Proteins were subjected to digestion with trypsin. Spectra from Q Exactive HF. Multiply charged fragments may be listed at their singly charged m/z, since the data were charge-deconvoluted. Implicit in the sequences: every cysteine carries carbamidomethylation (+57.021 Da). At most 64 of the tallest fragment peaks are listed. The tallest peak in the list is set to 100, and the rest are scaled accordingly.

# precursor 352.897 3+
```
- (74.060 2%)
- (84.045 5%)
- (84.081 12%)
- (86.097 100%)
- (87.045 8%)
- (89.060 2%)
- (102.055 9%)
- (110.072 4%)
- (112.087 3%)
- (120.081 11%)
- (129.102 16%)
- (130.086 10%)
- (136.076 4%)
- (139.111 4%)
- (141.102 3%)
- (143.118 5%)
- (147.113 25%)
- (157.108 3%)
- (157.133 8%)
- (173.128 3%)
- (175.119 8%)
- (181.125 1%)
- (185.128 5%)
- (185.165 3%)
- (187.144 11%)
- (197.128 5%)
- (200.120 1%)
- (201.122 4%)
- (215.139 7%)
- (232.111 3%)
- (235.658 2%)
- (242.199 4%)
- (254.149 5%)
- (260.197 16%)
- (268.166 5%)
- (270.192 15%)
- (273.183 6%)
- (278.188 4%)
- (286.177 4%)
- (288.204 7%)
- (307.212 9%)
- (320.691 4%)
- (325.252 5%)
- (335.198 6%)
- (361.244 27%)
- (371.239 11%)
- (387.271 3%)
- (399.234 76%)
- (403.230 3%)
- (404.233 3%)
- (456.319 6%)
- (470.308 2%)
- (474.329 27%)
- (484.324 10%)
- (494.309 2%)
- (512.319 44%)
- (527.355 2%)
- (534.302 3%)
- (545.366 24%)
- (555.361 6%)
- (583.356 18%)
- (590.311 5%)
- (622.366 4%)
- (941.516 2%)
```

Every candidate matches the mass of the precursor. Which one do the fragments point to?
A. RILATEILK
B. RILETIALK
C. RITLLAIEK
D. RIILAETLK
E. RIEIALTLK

Answer: E (RIEIALTLK). Matched b and y ions by option: 7 for A, 7 for B, 5 for C, 6 for D and 13 for E.

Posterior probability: 99%
Annotated peaks: y1^2+ = 74.060 | immonium E-H2O = 84.045 | immonium K-NH3 = 84.081 | immonium L/I = 86.097 | immonium E = 102.055 | immonium R-NH3 = 112.087 | y1-H2O = 129.102 | y1-NH3 = 130.086 | y1 = 147.113 | IA-CO internal = 157.133 | y3^2+ = 181.125 | IA internal = 185.128 | LT-CO internal = 187.144 | LT-H2O internal = 197.128 | b3^2+ = 200.120 | LT internal = 215.139 | a2 = 242.199 | y2 = 260.197 | ALT-H2O internal = 268.166 | b2 = 270.192 | y5^2+ = 273.183 | ALT internal = 286.177 | y3 = 361.244 | a3 = 371.239 | b3 = 399.234 | y4-H2O = 456.319 | y4 = 474.329 | a4 = 484.324 | b4-H2O = 494.309 | b4 = 512.319 | y5-H2O = 527.355 | y5 = 545.366 | a5 = 555.361 | b5 = 583.356